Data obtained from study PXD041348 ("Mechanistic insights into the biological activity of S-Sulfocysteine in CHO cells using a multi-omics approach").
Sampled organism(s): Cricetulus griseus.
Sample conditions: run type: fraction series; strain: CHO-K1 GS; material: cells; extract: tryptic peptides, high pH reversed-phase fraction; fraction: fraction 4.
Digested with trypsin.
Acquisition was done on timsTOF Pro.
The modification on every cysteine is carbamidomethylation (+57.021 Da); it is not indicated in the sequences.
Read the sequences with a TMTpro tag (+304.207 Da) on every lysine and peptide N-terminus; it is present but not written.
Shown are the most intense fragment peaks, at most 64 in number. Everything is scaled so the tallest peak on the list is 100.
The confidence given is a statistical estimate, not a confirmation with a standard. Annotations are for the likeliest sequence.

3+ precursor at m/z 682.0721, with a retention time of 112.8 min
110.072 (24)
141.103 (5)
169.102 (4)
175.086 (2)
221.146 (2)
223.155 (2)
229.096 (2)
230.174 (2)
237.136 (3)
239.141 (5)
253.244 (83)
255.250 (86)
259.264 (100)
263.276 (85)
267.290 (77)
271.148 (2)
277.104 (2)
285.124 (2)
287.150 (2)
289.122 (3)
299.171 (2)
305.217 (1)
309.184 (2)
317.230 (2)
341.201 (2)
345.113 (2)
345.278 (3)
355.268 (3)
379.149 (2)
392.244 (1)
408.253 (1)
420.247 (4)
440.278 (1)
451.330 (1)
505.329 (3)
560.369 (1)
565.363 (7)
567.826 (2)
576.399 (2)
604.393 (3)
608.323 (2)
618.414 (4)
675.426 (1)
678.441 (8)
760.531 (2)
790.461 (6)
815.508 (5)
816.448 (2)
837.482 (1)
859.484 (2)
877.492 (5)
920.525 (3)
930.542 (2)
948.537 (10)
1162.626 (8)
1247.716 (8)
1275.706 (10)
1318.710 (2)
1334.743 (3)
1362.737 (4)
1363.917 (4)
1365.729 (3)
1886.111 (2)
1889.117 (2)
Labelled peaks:
  110.072 imm. H
  392.244 b1
  408.253 y4++
  505.329 b2
  565.363 y2
  618.414 b3
  675.426 b4
  678.441 y3
  790.461 b5
  815.508 y4
  859.484 b6-H2O
  877.492 b6
  948.537 b7
What it could be:
1. SLLGDSAPALHLNK (0.90)
Calculated mass: 2043.1974 Da; Intensity explained: 12%; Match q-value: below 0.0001; Observed mass: 2043.194 Da